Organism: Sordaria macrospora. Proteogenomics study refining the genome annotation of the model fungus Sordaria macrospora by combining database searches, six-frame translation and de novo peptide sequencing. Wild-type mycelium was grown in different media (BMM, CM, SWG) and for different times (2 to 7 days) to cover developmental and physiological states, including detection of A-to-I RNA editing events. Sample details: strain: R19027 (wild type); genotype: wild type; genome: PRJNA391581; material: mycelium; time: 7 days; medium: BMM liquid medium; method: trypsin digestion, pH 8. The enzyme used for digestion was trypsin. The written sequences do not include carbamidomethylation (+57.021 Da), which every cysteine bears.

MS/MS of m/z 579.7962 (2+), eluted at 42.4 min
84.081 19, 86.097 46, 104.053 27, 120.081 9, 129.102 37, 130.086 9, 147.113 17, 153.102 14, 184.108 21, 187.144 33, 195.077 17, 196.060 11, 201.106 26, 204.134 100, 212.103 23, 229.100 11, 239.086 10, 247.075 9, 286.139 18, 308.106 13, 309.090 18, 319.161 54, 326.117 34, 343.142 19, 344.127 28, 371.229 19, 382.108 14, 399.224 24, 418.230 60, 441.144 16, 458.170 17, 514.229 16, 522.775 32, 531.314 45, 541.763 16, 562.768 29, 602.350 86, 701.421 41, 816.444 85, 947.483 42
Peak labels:
y1 +K: 147.113
y2 +G: 204.134
y3 +D: 319.161
y4 +V: 418.230
y5 +I: 531.314
y6 +A: 602.350
y7 +V: 701.421
y8 +D: 816.444
y9 +M: 947.483
y10++ +P: 522.775
b2 +NP: 212.103
b3 +M: 343.142
b4 +D: 458.170
y1-H2O: 129.102
y1-NH3: 130.086
b2-NH3: 195.077
b3-NH3: 326.117
b4-NH3: 441.144
a2: 184.108
int. PM-CO: 201.106
int. PM: 229.100
int. MD: 247.075
int. DVA: 286.139
int. PMD: 344.127
int. DVAI: 399.224
int. PMDVA: 514.229
imm(K-NH3): 84.081
imm(L/I): 86.097
imm(M): 104.053
Shortlist:
1. NPMDVAIVDGK: almost certain
Modified residues: none
Calculated monoisotopic mass: 1157.5751 Da
Matched intensity: 84%
Backbone bonds with an ion: 10 of 10
Observed mass: 1157.578 Da
Stretches of unproven order: none